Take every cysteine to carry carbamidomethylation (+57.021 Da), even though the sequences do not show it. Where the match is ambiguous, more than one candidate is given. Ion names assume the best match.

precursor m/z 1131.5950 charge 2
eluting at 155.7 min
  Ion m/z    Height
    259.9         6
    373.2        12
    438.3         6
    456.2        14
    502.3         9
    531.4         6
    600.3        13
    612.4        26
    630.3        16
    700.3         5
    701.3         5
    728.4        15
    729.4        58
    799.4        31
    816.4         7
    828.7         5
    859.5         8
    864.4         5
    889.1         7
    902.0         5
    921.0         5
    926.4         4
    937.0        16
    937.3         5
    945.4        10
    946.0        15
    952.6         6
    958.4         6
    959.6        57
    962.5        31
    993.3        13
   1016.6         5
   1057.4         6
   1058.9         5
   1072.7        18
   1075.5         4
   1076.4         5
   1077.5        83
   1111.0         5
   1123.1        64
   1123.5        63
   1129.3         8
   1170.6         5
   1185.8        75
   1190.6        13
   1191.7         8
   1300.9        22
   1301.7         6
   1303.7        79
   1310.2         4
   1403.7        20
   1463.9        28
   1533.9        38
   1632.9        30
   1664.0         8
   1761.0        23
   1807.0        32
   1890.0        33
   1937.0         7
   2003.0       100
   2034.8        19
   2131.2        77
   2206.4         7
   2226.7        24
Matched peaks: y3 +LKL (373.2), y4 +E (502.3), y5 +Q (630.3), y6 +V (729.4), y8 +TE (959.6), y9 +I (1072.7), y10 +L (1185.8), y11 +D (1300.9), y12 +Y (1463.9), y17 (1807.0), b4 (456.2), b6 +GS (600.3), b8 +GA (728.4), b9 +A (799.4), b10 +Y (962.5), b11 +D (1077.5), b12 +L (1190.6), b13 +I (1303.7), b15 +TE (1533.9), b16 +V (1632.9), b17 +Q (1761.0), b18 +E (1890.0), b19 +L (2003.0), b20 +K (2131.2), y5-H2O (612.4), b4-H2O (438.3), b18-NH3^2 or b18-H2O^2 (937.0), b10-NH3 or b18^2 (945.4), precursor-NH3^2 (1123.5), b12 isotope (1191.7)
Likeliest peptide: KVVEGSGAAYDLITEVQELKL
Probability correct: 0.99
Share of listed intensity explained: 77%
Cleavages seen: 14 of 20
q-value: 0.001
Neutral mass: 2261.175 Da

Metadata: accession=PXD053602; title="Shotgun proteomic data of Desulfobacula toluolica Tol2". Sample species: Desulfobacula toluolica Tol2. Sample conditions: strain: Tol2; material: cells. The proteins underwent trypsin digestion. Instrument | Bruker Daltonics amaZon series. Fragment masses are of low resolution, good to about 0.5 m/z.